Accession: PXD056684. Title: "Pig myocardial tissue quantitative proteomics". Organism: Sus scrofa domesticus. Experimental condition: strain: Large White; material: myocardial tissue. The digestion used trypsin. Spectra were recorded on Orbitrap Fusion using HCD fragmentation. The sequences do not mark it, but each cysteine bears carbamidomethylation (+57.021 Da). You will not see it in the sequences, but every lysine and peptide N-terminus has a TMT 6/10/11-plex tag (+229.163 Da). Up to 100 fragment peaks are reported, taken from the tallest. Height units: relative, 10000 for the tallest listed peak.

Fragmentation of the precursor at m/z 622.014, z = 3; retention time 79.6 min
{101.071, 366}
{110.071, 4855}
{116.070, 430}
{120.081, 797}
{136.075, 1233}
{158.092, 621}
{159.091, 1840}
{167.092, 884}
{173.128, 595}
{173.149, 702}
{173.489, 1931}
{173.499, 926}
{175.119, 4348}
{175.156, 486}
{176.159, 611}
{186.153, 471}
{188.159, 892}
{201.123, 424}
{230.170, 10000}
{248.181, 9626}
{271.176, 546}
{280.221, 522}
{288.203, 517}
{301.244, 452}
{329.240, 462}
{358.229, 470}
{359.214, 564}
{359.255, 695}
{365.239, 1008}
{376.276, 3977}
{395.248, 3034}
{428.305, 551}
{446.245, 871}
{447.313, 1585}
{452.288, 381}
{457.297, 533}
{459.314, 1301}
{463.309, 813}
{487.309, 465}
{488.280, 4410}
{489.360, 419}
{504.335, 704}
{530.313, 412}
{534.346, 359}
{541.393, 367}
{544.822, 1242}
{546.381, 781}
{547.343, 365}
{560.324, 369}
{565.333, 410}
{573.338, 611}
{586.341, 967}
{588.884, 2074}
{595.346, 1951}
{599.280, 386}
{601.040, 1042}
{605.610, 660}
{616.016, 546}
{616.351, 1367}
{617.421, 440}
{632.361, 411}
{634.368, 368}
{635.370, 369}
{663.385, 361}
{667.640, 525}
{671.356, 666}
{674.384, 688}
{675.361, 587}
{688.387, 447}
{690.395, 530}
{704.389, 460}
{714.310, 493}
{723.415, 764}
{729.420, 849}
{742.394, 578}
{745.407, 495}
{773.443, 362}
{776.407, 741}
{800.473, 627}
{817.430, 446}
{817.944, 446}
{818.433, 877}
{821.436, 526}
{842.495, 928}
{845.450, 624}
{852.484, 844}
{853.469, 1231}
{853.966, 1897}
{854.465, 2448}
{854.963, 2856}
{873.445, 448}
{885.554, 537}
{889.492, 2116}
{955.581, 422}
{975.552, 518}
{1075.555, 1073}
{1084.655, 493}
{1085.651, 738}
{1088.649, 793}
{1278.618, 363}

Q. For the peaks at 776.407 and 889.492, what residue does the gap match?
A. The gap is 113.085, which matches leucine or isoleucine (L/I), residue mass 113.084.

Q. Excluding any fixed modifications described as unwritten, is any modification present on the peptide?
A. No, none.

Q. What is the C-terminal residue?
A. Arginine, written R.

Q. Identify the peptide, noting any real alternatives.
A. KSDADLTWNSLR (near certain, 99%)

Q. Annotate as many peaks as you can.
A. 158.092 [y(1)-NH3], 159.091 [imm(W)], 175.119 [y(1)], 230.170 [cleaved tag], 271.176 [y(2)-NH3], 288.203 [y(2)], 395.248 [b(3) 2+], 488.280 [b(5) 2+], 544.822 [b(6) 2+], 586.341 [b(7)-H2O 2+], 595.346 [b(7) 2+], 616.016 [parent-H2O 3+], 675.361 [y(5)], 688.387 [b(8) 2+], 745.407 [b(9) 2+], 776.407 [y(6)], 889.492 [y(7)], 975.552 [b(5)], 1075.555 [y(9)]

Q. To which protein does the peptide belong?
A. Inhibitor of carbonic anhydrase (INHCA, Q29545), residues 456 to 467; the same sequence is also encoded elsewhere (other genes: 11).

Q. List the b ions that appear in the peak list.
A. b3, b5, b6, b7, b8 and b9.

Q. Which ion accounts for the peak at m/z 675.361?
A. The m/z 675.361 peak is y(5), meaning the last 5 residues (WNSLR), charge 1+.